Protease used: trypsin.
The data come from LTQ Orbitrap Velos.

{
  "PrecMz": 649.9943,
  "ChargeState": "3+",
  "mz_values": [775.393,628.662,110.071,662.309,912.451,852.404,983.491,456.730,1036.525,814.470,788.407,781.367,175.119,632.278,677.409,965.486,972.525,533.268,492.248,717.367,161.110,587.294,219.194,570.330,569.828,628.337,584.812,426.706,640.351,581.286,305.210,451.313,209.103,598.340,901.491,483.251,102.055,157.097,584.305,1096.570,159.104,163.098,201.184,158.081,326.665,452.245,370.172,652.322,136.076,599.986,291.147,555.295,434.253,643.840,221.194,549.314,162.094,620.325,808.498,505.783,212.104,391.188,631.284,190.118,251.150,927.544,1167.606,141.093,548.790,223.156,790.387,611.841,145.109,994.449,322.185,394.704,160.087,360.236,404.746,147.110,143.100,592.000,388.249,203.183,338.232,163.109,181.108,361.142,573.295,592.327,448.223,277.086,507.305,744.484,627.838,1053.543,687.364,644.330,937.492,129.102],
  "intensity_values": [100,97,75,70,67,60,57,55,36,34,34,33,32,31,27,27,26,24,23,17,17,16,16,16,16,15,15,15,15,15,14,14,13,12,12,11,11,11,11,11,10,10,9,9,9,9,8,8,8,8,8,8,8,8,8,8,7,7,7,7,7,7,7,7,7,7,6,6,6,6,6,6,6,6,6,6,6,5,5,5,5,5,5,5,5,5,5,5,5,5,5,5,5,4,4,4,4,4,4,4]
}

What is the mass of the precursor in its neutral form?
1946.961 Da, i.e. (m/z − 1.00728) × 3.

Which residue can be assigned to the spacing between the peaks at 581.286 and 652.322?
Measured gap 71.036 versus residue mass 71.037: a match to alanine (A).

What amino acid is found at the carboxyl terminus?
It is arginine (R).

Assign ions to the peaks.
175.12 y1 +R; 533.27 y4 +TQE; 662.31 y5 +E; 775.39 y6 +L; 912.45 y7 +H; 456.73 y7^2; 983.49 y8 +A; 492.25 y8^2; 1096.57 y9 +I; 548.79 y9^2; 1167.61 y10 +A; 584.31 y10^2; 452.25 b1 +(itraq8)-M(ox); 581.29 b2 +E; 652.32 b3 +A; 781.37 b4 +E; 852.40 b5 +A; 965.49 b6 +I; 1036.53 b7 +A; 587.29 b8^2 +H; 643.84 b9^2 +L; 717.37 b4-CH4SO; 788.41 b5-CH4SO; 901.49 b6-CH4SO; 972.53 b7-CH4SO; 937.49 a6; 628.66 prec-CH4SO^3; 181.11 int AH-CO; 209.10 int AH; 223.16 int HL-CO; 251.15 int HL; 322.19 int IAH; 102.06 E immonium; 110.07 H immonium; 305.21 tag ion; 584.81 y10^2 M+1

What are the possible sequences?
(itraq8)-M(ox)EAEAIAHLETQER [0.99]

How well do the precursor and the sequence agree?
The mass error is -3.3 ppm, as the calculated m/z is 649.9964.

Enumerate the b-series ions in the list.
b1, b2, b3, b4, b5, b6, b7, b8 and b9.